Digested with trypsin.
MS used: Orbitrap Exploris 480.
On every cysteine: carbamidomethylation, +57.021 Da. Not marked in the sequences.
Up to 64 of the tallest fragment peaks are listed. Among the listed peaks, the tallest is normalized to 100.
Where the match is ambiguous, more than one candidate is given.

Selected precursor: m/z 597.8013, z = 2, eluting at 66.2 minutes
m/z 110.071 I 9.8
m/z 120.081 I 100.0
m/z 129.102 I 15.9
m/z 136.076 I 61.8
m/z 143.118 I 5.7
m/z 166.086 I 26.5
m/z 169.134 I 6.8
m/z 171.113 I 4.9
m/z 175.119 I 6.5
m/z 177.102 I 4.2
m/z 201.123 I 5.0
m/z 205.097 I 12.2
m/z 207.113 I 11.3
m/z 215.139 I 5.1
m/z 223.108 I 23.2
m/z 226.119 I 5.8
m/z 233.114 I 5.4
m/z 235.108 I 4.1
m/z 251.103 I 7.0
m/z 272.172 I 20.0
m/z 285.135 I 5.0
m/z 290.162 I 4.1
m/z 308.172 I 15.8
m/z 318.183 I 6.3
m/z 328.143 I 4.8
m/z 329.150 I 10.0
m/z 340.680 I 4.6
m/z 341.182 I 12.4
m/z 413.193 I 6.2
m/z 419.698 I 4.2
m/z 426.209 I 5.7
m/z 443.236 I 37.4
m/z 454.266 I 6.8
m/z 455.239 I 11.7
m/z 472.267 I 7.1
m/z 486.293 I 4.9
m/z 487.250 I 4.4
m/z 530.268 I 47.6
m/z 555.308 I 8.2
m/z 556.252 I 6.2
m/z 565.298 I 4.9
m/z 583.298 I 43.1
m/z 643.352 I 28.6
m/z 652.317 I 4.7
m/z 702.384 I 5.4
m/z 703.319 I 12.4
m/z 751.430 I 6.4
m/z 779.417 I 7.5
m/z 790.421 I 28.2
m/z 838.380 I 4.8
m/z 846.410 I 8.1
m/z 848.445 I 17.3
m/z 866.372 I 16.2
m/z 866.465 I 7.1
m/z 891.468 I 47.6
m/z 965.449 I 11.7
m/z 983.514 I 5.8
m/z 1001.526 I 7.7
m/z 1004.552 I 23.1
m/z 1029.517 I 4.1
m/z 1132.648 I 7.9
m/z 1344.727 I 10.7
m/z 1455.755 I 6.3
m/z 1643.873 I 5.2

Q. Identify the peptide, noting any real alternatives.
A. GIHFQPVSYF
Confidence: 99%

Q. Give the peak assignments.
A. Imm-F at 120.081, Imm-Y at 136.076, b(5) at 583.298, y(1) at 166.086, b(8)-H2O at 848.445, b(3) at 308.172, b(4) at 455.239, y(2) at 329.150, Imm-H at 110.071, a(9) at 1001.526, b(7) at 779.417, a(7) at 751.430, internal HFQ at 413.193, a(2) at 143.118, b(2) at 171.113, b(6)^2 at 340.680, b(9) at 1029.517, b(3)-H2O at 290.162